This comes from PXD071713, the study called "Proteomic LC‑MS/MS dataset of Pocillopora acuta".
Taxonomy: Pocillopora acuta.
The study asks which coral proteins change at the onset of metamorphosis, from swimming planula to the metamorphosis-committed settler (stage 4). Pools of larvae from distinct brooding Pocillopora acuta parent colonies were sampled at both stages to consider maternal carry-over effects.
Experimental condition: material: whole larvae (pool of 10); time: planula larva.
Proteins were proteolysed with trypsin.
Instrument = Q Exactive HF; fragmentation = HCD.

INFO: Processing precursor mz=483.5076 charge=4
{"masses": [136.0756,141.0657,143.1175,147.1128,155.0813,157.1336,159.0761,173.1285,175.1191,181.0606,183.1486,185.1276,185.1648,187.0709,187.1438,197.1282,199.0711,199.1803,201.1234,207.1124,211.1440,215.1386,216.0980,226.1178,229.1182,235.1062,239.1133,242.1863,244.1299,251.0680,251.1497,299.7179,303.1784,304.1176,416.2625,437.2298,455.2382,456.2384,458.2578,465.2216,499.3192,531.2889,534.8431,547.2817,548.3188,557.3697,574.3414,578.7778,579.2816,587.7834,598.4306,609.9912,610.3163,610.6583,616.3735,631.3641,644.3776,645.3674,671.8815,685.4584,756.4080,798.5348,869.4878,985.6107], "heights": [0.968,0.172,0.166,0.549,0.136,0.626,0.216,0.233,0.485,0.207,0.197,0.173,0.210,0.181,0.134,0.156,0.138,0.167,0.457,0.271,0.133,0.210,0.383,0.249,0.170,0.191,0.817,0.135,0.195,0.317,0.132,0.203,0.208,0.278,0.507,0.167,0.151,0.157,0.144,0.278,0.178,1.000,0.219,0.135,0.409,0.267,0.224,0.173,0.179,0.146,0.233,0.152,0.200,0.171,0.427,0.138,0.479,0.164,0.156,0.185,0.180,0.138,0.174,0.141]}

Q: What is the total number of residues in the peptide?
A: Residues: 16.

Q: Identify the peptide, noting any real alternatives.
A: DKTLKENDETILDLQR
Confidence: 0.99
Alternatives: -

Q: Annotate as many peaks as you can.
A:
175.12	y1
226.12	b2-H2O
244.13	b2
303.18	y2
416.26	y3
458.26	b4
531.29	y4
578.78	b10-H2O++
579.28	b10-H2O++ isotope
587.78	b10++
644.38	y5